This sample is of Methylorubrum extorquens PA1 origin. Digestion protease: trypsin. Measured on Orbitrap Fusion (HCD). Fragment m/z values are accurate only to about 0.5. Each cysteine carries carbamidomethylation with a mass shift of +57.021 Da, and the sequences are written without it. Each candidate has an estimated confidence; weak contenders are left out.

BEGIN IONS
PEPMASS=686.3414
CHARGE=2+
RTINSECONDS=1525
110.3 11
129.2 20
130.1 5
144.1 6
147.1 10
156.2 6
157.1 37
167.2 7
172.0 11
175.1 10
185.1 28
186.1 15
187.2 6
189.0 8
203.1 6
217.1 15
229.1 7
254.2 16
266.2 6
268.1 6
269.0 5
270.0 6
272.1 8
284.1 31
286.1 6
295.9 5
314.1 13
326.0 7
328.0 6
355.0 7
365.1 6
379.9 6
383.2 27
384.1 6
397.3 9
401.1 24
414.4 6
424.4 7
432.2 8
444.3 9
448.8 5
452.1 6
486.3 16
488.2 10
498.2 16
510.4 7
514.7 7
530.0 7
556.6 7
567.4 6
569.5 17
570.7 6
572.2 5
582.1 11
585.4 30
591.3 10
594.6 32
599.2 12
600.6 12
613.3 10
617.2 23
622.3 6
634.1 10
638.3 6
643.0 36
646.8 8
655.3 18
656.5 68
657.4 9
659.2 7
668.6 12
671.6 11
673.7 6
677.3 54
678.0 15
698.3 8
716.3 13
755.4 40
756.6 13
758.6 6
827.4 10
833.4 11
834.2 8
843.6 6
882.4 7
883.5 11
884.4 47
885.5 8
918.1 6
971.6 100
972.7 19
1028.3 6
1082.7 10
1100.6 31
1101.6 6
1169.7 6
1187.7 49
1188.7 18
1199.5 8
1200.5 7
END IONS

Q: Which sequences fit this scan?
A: SPSESEVSATLHK, firm

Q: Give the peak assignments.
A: 147.1: y(1); 284.1: y(2); 397.3: y(3); 498.2: y(4); 569.5: y(5); 656.5: y(6); 755.4: y(7); 884.4: y(8); 971.6: y(9); 486.3: y(9)++; 1100.6: y(10); 1187.7: y(11); 594.6: y(11)++; 643.0: y(12)++; 185.1: b(2); 272.1: b(3); 401.1: b(4); 488.2: b(5); 617.2: b(6); 716.3: b(7); 129.2: y(1)-H2O; 266.2: y(2)-H2O; 638.3: y(6)-H2O; 1169.7: y(11)-H2O; 167.2: b(2)-H2O; 254.2: b(3)-H2O; 383.2: b(4)-H2O; 599.2: b(6)-H2O; 698.3: b(7)-H2O; 157.1: a(2); 677.3: parent-H2O++; 110.3: imm H; 384.1: b(4)-H2O isotope; 570.7: y(5) isotope; 657.4: y(6) isotope; 756.6: y(7) isotope; 885.5: y(8) isotope; 972.7: y(9) isotope; 1101.6: y(10) isotope; 1188.7: y(11) isotope

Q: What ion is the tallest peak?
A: The peak at m/z 971.6 is assigned to y(9), which represents the last 9 residues (SEVSATLHK), charge 1+.